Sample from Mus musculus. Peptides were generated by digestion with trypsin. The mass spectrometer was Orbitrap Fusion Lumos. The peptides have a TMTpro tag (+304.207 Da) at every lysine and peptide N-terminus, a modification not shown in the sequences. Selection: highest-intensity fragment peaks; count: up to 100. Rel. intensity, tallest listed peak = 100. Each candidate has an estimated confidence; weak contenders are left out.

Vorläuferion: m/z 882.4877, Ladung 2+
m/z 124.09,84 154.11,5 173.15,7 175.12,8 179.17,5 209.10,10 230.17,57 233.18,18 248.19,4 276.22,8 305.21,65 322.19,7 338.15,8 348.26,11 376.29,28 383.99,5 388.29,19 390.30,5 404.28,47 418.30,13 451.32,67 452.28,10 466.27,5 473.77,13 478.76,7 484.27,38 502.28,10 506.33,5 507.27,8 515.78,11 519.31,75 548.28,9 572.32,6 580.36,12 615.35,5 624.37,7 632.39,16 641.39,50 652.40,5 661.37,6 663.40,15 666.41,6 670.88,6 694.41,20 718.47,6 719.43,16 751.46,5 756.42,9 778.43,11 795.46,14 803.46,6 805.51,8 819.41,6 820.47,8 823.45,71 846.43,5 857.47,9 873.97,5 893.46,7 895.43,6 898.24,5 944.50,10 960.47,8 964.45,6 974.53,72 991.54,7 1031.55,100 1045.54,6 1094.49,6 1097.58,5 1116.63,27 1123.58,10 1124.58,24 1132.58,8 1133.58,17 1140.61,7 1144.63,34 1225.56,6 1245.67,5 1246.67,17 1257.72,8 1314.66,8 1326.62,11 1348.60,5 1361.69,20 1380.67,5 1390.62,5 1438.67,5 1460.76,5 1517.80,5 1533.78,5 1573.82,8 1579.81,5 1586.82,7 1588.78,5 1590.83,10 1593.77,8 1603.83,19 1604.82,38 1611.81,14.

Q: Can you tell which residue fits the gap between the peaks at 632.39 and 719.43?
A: For a gap of 87.04, the match is serine (S), with residue mass 87.03.

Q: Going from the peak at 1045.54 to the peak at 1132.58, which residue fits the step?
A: Here the gap is 87.04, a match for serine (S) with its residue mass of 87.03.

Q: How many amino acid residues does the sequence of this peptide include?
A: A total of 10 residues.

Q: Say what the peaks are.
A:
m/z 451.32: y1 +K
m/z 641.39: y2 +W(kyn)
m/z 756.42: y3 +D
m/z 857.47: y4 +T
m/z 944.50: y5 +S
m/z 1045.54: y6 +T
m/z 1132.58: y7 +S
m/z 1245.67: y8 +L
m/z 404.28: b1 +V
m/z 519.31: b2 +D
m/z 632.39: b3 +L
m/z 719.43: b4 +S
m/z 820.47: b5 +T
m/z 1123.58: b8 +STD
m/z 624.37: y2-NH3
m/z 376.29: a1
m/z 873.97: precursor-NH3++
m/z 305.21: whole tag

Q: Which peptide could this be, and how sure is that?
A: VDLSTSTDW(kyn)K, fairly high

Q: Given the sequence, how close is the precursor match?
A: The calculated m/z is 882.4872, so the error is +0.6 ppm.

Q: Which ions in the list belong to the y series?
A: y1, y2, y3, y4, y5, y6, y7 and y8.

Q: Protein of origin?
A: ADP-ribose glycohydrolase MACROD1 (Macrod1, Q922B1), residues 85 to 94.

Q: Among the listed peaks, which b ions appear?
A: b1, b2, b3, b4, b5 and b8.